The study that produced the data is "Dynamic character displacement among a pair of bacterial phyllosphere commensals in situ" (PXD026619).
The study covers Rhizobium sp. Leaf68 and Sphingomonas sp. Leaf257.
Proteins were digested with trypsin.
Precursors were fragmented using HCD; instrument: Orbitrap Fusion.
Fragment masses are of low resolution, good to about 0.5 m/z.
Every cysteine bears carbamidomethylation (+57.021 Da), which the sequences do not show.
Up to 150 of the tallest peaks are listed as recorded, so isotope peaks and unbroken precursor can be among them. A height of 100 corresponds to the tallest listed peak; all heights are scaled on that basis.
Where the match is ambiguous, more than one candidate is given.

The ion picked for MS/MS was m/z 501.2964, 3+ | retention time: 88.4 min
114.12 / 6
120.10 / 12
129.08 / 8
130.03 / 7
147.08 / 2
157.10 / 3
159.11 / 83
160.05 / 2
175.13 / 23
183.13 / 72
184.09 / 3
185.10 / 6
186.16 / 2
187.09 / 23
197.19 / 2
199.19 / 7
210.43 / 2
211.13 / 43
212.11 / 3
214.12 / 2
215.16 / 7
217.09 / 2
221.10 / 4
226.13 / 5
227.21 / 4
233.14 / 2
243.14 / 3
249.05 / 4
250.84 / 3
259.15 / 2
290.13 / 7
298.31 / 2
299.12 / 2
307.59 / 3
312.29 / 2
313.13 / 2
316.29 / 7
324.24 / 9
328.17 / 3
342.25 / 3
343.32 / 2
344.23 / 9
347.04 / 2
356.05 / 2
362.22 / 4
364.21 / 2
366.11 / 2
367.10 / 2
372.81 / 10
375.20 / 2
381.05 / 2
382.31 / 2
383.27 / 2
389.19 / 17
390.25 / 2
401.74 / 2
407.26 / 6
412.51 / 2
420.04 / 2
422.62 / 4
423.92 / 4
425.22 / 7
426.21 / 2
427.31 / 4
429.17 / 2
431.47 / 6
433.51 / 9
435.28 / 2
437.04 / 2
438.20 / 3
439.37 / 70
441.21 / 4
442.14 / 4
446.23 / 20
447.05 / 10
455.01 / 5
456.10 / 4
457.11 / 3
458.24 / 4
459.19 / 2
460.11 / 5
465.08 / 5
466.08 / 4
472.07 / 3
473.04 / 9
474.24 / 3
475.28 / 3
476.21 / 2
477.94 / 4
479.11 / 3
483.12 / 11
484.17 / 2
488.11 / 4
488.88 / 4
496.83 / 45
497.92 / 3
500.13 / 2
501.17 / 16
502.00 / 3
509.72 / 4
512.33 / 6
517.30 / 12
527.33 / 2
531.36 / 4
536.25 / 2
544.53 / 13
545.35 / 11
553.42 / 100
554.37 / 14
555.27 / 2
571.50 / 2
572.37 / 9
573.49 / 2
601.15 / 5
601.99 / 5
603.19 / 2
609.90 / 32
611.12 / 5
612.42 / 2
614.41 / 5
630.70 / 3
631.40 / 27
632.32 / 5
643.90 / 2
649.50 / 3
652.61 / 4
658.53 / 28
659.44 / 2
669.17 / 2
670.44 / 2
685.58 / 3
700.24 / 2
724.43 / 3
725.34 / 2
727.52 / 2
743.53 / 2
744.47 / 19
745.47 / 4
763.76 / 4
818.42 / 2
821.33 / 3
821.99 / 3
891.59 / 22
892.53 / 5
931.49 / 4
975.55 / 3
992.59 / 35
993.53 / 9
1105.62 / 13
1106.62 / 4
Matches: {"SVPIITFINKVDR": "99%"}
PTMs: none; Elemental formula: C69H116N18O19; Calculated monoisotopic mass: 1500.8664 Da; Precursor error: +0.6 ppm; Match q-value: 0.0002; Source protein: Peptide chain release factor 3 (prfC, A0ABU5LRL3); Order not shown by the fragments: S1-V2
Explained peaks: 553.42 y9²⁺, 159.11 a2, 439.37 y11³⁺, 496.83 y8²⁺, 992.59 y8, 609.90 y10²⁺, 658.53 y11²⁺, 631.40 y5, 187.09 b2, 175.13 y1, 891.59 y7, 446.23 y7²⁺, 744.47 y6, 389.19 y3, 544.53 y9-H2O²⁺, 1105.62 y9, 120.10 imm. F, 517.30 y4, 372.81 y6²⁺, 993.53 y8 13C, 290.13 y2, 892.53 y7 13C, 632.32 y5 13C, 745.47 y6 13C, 1106.62 y9 13C, 390.25 y3 13C